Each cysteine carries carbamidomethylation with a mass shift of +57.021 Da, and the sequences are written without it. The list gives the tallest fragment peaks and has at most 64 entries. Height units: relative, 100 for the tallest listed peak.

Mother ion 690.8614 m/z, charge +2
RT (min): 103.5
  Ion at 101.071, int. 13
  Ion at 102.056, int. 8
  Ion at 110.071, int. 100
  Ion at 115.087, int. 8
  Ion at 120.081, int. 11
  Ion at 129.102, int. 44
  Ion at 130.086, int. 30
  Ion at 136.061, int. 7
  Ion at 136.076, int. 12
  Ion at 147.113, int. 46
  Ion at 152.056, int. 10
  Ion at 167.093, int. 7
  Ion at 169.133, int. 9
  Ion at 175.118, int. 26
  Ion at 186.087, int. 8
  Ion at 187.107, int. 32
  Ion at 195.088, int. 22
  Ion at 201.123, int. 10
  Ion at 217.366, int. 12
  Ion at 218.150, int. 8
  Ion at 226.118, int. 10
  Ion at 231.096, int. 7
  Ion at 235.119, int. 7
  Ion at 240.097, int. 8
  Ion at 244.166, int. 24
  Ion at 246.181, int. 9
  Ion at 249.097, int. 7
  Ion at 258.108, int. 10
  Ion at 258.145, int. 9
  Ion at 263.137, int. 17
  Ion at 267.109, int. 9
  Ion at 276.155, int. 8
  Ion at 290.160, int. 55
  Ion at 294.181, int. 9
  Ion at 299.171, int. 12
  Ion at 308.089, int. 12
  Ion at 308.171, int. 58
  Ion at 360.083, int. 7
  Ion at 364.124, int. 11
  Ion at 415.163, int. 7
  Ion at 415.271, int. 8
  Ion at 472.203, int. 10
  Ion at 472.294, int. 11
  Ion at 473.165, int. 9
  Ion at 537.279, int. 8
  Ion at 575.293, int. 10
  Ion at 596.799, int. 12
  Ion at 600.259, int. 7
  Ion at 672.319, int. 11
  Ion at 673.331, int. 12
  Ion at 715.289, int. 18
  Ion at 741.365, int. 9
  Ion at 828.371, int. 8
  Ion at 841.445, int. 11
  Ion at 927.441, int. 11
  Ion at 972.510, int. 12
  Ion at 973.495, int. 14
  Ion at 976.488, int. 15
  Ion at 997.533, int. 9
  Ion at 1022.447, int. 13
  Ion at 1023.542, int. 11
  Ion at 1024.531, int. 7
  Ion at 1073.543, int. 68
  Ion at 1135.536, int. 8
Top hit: GLHPGTTDQDLVK, 90%
Mods: none
Molecular formula: C59H97N17O21
Calculated monoisotopic mass: 1379.7045 Da
Mass error: +2.7 ppm
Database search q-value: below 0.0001
Precursor neutral mass: 1379.708 Da
Assigned peaks: 147.11 y1, 246.18 y2, 976.49 y9, 1073.54 y10, 537.28 y10^2, 308.17 b3, 1022.45 b10, 1135.54 b11, 129.10 y1-18, 130.09 y1-17, 596.80 y11-18^2, 290.16 b3-18, 235.12 internal HP, 472.20 internal DQDL, 600.26 internal PGTTDQ, 101.07 imm. Q, 110.07 imm. H

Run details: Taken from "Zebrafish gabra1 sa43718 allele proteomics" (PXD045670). Sample source (organism): Danio rerio. Sample details: material: whole brain homogenate. Digestion was done with trypsin. Measurements were performed with Q Exactive as the instrument.